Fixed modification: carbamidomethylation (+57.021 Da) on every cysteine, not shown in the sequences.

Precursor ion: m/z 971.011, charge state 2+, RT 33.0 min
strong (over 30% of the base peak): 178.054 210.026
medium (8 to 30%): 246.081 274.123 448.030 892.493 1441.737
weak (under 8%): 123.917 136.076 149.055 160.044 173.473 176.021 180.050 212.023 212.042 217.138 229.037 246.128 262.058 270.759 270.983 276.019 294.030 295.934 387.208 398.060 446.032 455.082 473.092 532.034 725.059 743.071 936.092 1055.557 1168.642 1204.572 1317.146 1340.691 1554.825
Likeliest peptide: CLILTGDLYPSYSILGR
Estimated confidence: 90%
Mods: only the fixed ones | Elemental formula: C88H141N21O26S | Calculated monoisotopic mass: 1940.0077 Da | Intensity explained: 21% | Bonds covered: 7 of 16 | Measured neutral mass: 1940.007 Da
Marked peaks:
m/z 892.49: y_8
m/z 1055.56: y_9 +Y
m/z 1168.64: y_10 +L
m/z 1340.69: y_12 +GD
m/z 1441.74: y_13 +T
m/z 1554.83: y_14 +L
m/z 274.12: b_2 +CL
m/z 387.21: b_3 +I
m/z 246.13: a_2
m/z 136.08: Y immonium

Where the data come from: Sample organism: Candidatus Kuenenia stuttgartensis. The sample: run type: fraction series; strain: CSTR1; material: cell extract; extract: size exclusion fraction F17 (0.5 mL); fraction: F17. Protein cleavage by trypsin. The mass spectrometer used was Orbitrap Fusion, with HCD as the fragmentation method.